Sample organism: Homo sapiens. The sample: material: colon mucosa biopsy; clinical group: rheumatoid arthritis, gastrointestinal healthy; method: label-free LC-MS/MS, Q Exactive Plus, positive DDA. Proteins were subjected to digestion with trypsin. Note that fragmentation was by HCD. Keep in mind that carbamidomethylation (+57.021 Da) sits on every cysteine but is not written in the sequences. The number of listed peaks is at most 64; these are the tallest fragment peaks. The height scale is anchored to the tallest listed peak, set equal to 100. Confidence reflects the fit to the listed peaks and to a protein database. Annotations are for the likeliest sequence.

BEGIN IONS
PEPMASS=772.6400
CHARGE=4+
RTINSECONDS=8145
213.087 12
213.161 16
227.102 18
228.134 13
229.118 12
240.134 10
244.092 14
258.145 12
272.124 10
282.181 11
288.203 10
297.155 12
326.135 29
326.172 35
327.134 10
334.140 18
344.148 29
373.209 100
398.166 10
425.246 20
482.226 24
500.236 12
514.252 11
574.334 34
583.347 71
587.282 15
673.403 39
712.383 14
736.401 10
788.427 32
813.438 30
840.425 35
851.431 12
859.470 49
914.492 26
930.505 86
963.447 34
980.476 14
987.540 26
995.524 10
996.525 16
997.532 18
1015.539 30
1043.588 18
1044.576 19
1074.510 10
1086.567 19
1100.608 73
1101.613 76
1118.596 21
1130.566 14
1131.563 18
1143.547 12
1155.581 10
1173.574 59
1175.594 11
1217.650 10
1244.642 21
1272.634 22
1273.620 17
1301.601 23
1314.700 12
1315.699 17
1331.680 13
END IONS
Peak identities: y3 +PEK 373.209 | y5 +PL 583.347 | y6 +E 712.383 | y7 +T 813.438 | y8 +T 914.492 | y9 +T 1015.539 | y10 +A 1086.567 | y12 +AS 1244.642 | y17^2+ 851.431 | b10 840.425 | b13 +FGE 1173.574 | b13^2+ 587.282 | b14 +V 1272.634 | y2-H2O 258.145 | y9-H2O 997.532 | y11-H2O 1155.581 | b4-H2O 297.155 | b5-H2O 425.246 | b8-NH3^2+ 326.172 | b12-NH3^2+ 514.252 | int. FGE 334.140 | int. PAGGD 398.166
Candidate sequences:
- VGGTKPAGGDFGEVLNSAANASATTTEPLPEK with an M+1 precursor: 90%
Formula: C132H212N36O49
Share of listed intensity explained: 39%
Protein match: Tumor protein D52 (TPD52, P55327)
Position in protein: 188-219
Species: Homo sapiens
Residues the ladder does not order: V1-D10, F11-E13, N16-N20, A21-S22, P28-L29, P30-K32